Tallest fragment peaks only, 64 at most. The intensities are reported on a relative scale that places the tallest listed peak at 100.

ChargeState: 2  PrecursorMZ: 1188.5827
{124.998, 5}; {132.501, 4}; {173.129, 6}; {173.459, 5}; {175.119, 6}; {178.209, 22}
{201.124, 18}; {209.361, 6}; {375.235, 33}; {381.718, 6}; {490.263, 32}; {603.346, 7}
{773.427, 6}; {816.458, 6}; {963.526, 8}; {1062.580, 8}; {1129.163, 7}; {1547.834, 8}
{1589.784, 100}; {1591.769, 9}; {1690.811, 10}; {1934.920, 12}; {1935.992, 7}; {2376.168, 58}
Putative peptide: SLLEGGETPDADEVFNVIN[Deamidated]SLR
ID confidence: highly likely
Could also be: nothing close
Modified residues: deamidation on N19 | Molecular formula: C102H162N26O39 | Theoretical neutral mass: 2375.1492 Da | Error: +0.7 ppm | Bonds covered: 8 of 21 | Species: Trichoplusia ni | Residues the ladder does not order: S1-L2, L3-T8, P9-V14, N16-V17, S20-L21
Peak annotations: 173.129 -> a2; 175.119 -> y1; 201.124 -> b2; 375.235 -> y3; 490.263 -> y4; 603.346 -> y5; 816.458 -> y7; 963.526 -> y8; 1589.784 -> y14; 2376.168 -> precursor

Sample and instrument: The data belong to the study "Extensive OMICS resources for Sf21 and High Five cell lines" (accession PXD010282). The study's record names Spodoptera frugiperda and Trichoplusia ni. Sample conditions: strain: High Five; material: cells; extract: tryptic peptides, high pH reversed-phase prefractionated; method: MaxQuant Andromeda peak list, HCD FTMS. Protease: trypsin. Fragment m/z values are singly charged equivalents where a charge could be assigned, and as recorded otherwise.